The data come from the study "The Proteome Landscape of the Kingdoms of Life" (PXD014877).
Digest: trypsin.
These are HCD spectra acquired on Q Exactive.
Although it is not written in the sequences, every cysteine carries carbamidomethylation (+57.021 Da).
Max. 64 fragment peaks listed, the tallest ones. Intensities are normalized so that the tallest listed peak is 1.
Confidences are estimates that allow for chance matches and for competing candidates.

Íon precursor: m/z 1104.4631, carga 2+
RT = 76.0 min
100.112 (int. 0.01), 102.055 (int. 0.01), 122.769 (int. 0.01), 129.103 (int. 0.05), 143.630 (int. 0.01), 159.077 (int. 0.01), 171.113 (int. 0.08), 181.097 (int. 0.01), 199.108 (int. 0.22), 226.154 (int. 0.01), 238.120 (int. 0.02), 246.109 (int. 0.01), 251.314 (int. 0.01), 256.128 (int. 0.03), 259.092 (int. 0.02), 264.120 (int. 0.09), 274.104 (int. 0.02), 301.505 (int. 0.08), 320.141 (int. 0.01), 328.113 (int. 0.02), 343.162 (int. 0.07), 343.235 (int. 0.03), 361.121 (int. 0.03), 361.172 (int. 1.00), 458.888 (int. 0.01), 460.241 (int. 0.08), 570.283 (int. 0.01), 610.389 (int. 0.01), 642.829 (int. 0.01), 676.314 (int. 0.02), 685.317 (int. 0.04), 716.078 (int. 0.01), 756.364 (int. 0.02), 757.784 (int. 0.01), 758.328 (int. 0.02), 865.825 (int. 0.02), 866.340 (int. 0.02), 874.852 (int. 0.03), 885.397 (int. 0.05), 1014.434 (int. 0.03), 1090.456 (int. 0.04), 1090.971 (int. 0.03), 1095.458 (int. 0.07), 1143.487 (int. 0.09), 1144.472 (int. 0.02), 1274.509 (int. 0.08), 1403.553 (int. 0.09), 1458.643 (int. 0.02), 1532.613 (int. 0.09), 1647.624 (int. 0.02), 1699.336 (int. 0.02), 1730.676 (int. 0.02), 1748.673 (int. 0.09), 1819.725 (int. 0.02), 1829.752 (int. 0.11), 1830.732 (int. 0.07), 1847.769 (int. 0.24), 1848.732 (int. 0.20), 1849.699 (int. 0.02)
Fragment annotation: 264.120 (y3 +TGS) | 361.172 (y4 +P) | 460.241 (y5 +V) | 676.314 (y7 +DT) | 226.154 (b2 +KP) | 570.283 (b6) | 685.317 (b7 +D) | 756.364 (b8 +A) | 885.397 (b9 +E) | 1014.434 (b10 +E) | 1143.487 (b11 +E) | 1274.509 (b12 +M) | 1403.553 (b13 +E) | 1532.613 (b14 +E) | 1647.624 (b15 +D) | 1748.673 (b16 +T) | 874.852 (b16(2+)) | 1847.769 (b17 +V) | 246.109 (y3-18) | 343.162 (y4-18) | 1730.676 (b16-18) | 865.825 (b16-18(2+)) | 866.340 (b16-17(2+)) | 1829.752 (b17-18) | 1830.732 (b17-17) | 1095.458 (parent-18(2+)) | 159.077 (internal SA) | 171.113 (internal PT-28) | 181.097 (internal PT-18) | 199.108 (internal PT) | 238.120 (internal PTG-18) | 256.128 (internal PTG) | 259.092 (internal EE) | 102.055 (imm. E)
Sequence: KPGSAEDAEEEMEEDTVPTGS
Probability: 99%
Modifications: none
Formula: C88H138N22O42S
Error: +2.6 ppm
Share of listed intensity explained: 80%
Bonds covered: 14 of 20
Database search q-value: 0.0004
Neutral mass: 2206.912 Da
Stretches of unproven order: K1-P2, G3-E6, T19-S21